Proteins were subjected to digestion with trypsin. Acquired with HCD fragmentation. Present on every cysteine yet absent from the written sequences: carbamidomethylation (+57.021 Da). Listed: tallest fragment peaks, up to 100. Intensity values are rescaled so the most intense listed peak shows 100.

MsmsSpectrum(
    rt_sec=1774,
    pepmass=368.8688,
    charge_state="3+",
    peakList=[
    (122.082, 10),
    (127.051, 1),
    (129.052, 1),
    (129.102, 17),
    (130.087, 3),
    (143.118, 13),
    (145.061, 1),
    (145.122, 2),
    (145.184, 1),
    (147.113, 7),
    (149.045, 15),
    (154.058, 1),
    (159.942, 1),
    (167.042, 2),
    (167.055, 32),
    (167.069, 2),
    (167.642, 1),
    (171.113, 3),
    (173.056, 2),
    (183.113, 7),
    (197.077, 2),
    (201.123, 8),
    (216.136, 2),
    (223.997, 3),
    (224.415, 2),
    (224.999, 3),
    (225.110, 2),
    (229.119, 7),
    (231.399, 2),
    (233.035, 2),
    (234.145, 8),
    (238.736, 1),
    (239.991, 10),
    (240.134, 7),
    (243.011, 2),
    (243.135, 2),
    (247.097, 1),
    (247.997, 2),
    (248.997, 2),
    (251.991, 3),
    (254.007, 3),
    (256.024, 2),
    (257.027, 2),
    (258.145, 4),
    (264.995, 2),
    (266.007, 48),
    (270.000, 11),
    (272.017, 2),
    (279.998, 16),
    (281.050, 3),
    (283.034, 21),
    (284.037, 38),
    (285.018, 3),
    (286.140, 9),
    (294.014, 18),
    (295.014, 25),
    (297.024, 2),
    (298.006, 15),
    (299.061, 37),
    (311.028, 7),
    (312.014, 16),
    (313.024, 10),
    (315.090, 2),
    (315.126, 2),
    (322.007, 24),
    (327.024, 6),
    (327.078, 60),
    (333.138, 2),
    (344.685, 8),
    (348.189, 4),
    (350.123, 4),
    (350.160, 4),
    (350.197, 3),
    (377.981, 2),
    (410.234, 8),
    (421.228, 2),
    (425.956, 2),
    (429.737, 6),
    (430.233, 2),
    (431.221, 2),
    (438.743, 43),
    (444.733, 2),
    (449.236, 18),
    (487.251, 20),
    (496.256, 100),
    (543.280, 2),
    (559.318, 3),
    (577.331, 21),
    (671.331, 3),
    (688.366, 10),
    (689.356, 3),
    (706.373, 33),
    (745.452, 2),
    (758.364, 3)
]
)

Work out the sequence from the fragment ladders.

For precursor m/z 368.8688 and charge 3+: neutral mass 1103.585 Da.

y series, reading in from the C-terminus, initial value water plus a proton (19.018):
y1 147.113: +128.095 = K
y2 234.145: +87.032 = S
y3 348.189: +114.044 = N
y4 449.236: +101.047 = T
y5 577.331: +128.095 = K
y6 706.373: +129.042 = E
Remaining mass between the last y ion and MH+: 398.22 = a gap that this step does not resolve

b ions, from the N-terminus, starting at a proton (1.007):
b2 229.119: +228.112 = maybe D + L/I, or E + V, or M + P; order not shown
b3 286.140: +57.021 = G

Joining the ladders at b 286.140 and y 706.373: 113.09 = L/I

Result: <gap 228.112>GLEKTNSK, incomplete where a mass is shown. Each L may be isoleucine.

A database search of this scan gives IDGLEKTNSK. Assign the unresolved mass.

ID weighs 228.111, for the gap of 228.112.
Its calculated mass is 1103.582 Da, and the precursor gives 1103.585.

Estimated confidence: very high, 99%
Peak annotations:
- y1-H2O, 129.102
- y1-NH3, 130.087
- y1, 147.113
- a2, 201.123
- y2-H2O, 216.136
- b2, 229.119
- y2, 234.145
- a3, 258.145
- b3, 286.140
- y6-H2O²⁺, 344.685
- y3, 348.189
- y7²⁺, 410.234
- y8-H2O²⁺, 429.737
- y8-NH3²⁺, 430.233
- y4-H2O, 431.221
- y8²⁺, 438.743
- y4, 449.236
- y9-H2O²⁺, 487.251
- y9²⁺, 496.256
- y5-H2O, 559.318
- y5, 577.331
- y6-H2O, 688.366
- y6, 706.373